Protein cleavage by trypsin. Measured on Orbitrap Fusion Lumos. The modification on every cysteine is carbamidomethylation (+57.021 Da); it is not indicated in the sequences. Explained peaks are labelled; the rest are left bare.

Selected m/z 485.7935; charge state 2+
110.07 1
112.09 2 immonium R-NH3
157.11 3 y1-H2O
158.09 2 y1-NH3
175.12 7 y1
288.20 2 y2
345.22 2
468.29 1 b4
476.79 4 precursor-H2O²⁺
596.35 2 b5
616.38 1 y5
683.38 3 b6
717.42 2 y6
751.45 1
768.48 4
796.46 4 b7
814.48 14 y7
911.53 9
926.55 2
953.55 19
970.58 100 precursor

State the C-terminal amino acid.
Arginine, written R.

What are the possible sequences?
{"RPTLQSLR": 0.99}

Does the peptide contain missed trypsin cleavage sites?
Missed cleavages: none.

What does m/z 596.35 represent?
m/z 596.35 is due to b5, that is, the first 5 residues (RPTLQ), charge 1+.